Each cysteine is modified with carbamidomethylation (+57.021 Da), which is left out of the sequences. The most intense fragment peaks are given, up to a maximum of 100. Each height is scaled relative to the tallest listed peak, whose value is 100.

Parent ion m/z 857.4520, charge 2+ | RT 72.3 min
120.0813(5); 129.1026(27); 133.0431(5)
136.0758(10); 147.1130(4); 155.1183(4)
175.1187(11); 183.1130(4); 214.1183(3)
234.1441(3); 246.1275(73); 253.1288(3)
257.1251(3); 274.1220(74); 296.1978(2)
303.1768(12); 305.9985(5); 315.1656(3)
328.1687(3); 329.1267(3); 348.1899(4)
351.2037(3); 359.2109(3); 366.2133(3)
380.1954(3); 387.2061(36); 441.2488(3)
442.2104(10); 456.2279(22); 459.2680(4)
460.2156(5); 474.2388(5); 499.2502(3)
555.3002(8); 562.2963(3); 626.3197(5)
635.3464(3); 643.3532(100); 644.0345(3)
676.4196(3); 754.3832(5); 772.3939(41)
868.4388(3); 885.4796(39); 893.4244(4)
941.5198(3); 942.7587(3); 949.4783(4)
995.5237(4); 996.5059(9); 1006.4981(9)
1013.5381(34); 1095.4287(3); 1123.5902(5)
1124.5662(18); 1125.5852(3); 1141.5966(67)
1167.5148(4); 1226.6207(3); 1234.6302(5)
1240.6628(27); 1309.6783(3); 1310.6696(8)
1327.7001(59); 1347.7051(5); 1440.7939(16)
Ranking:
  CLISVQQLEPSGVGAR, confident
Mods: only the fixed ones; Matched intensity: 82%; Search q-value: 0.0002; Taxon: Clostridioides difficile; Measured neutral mass: 1712.889 Da; Order not fixed by the main ion series: C1-L2, P10-S11, G12-V13, G14-A15
Assignments:
175.1187 y1
303.1768 y3
459.2680 y5
643.3532 y7
772.3939 y8
885.4796 y9
1013.5381 y10
1141.5966 y11
1240.6628 y12
1327.7001 y13
1440.7939 y14
274.1220 b2
387.2061 b3
474.2388 b4
626.3197 y7-NH3
754.3832 y8-H2O
995.5237 y10-H2O
996.5059 y10-NH3
1123.5902 y11-H2O
1124.5662 y11-NH3
562.2963 y11-H2O 2+
1309.6783 y13-H2O
1310.6696 y13-NH3
456.2279 b4-H2O
555.3002 b5-H2O
133.0431 a1
246.1275 a2
359.2109 a3
214.1183 GVG internal
257.1251 QQ internal
315.1656 SVQ internal
499.2502 QQLE internal

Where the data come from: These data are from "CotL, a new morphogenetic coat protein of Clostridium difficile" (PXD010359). Sample: Clostridioides difficile 630. Sample details: strain: 630; material: spores; extract: total spore proteins, urea 8 M. Protease for the digest: trypsin. Instrument: Q Exactive HF; fragmentation: HCD.